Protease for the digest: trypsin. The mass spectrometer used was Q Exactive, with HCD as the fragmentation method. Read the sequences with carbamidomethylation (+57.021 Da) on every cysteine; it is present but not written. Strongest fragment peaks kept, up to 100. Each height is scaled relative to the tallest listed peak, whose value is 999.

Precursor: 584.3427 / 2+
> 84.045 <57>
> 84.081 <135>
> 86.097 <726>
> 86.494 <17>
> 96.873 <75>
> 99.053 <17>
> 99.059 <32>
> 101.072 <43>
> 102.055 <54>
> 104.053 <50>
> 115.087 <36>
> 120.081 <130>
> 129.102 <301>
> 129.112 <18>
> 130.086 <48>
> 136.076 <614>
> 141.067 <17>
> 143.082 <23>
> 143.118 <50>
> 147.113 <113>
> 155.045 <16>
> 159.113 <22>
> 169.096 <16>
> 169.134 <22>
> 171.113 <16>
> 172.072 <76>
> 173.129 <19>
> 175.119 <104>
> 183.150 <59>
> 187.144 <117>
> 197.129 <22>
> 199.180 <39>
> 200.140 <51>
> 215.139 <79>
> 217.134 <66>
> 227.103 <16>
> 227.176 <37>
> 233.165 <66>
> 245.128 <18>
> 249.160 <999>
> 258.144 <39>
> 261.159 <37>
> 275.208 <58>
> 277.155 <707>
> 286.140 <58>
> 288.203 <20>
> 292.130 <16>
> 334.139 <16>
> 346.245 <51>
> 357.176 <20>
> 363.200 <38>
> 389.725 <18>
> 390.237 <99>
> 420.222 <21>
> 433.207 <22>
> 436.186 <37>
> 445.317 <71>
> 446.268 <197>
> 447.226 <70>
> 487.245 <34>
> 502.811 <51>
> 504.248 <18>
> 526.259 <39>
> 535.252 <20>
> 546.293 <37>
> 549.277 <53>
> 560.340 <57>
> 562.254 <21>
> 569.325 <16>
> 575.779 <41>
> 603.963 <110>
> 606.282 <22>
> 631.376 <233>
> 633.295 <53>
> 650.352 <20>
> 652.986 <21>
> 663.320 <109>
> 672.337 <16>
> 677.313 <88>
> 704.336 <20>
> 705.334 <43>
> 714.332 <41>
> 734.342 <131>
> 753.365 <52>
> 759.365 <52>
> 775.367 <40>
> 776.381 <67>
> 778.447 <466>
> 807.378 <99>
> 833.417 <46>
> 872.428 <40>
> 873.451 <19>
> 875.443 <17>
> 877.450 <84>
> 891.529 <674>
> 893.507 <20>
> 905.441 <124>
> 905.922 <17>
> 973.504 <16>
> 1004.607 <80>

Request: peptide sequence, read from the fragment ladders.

The 2+ precursor ion, m/z 584.3427, has neutral mass 1166.671 Da.

y series, read from the C-terminus, beginning at water plus a proton (19.018):
y1 147.113: +128.095 = K
y2 275.208: +128.095 = K
y3 346.245: +71.037 = A
y4 445.317: +99.072 = V
y5 560.340: +115.023 = D
y6 631.376: +71.036 = A
y7 778.447: +147.071 = F
y8 891.529: +113.082 = L/I
y9 1004.607: +113.078 = L/I
Last y ion to whole peptide (MH+): 163.07 = Y

Take a proton (1.007) as the start and read the b series from the N-terminus:
b2 277.155: +276.148 = maybe L/I + Y; order not shown
b3 390.237: +113.082 = L/I

Sequence matched: YLLFADVAKK (theoretical mass 1166.670 Da). Telling L from I takes more than these masses.

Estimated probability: 99%
Peak identities:
  84.081 imm. K-NH3
  86.097 imm. L/I
  120.081 imm. F
  129.102 y1-H2O
  130.086 y1-NH3
  136.076 imm. Y
  143.118 VA-CO internal
  147.113 y1
  171.113 VA internal
  199.180 LL-CO internal
  200.140 AK internal
  227.176 LL internal
  233.165 LF-CO internal
  249.160 a2
  261.159 LF internal
  275.208 y2
  277.155 b2
  286.140 ADV internal
  334.139 FAD internal
  346.245 y3
  357.176 ADVA internal
  389.725 y7^2+
  390.237 b3
  433.207 FADV internal
  445.317 y4
  446.268 y8^2+
  447.226 LFAD internal
  502.811 y9^2+
  560.340 y5
  631.376 y6
  778.447 y7
  891.529 y8
  1004.607 y9